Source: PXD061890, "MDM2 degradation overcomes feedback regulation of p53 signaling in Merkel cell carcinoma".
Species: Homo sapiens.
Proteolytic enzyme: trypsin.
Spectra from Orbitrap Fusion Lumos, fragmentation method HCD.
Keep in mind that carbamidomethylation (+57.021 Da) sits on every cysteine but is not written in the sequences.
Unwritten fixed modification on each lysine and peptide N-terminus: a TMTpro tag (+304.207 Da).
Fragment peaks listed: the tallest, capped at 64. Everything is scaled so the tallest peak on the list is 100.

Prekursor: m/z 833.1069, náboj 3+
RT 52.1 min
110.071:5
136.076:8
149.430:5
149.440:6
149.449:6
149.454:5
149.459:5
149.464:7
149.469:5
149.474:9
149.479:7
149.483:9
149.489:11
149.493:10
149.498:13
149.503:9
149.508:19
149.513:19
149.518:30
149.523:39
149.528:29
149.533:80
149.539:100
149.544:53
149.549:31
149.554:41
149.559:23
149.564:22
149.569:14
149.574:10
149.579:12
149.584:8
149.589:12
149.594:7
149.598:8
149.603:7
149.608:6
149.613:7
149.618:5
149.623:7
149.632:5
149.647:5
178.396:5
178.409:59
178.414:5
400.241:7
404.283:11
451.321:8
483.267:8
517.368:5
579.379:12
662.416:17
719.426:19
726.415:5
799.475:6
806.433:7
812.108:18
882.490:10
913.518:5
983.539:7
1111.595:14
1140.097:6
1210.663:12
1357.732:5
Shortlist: {"VLSDYTQVFYNHM[+15.9949]QK": "90%"}
Formula: C101[13C]14H175N23[15N]4O32S
Mass error: +0.8 ppm
Share of listed intensity explained: 15%
Cleavages seen: 11 of 14
Protein match: Heparan sulfate glucosamine 3-O-sulfotransferase 1 (HS3ST1, O14792)
Position in protein: 153-167
Organism: Homo sapiens
Neutral mass: 2496.299 Da
Peak identities: y1 = 451.321; y2 = 579.379; y3 = 726.415; b1 = 404.283; b2 = 517.368; b4 = 719.426; b5 = 882.490; b6 = 983.539; b7 = 1111.595; b8 = 1210.663; b9 = 1357.732; y3-64 = 662.416; y4-64 = 799.475; y5-64 = 913.518; imm. H = 110.071; imm. Y = 136.076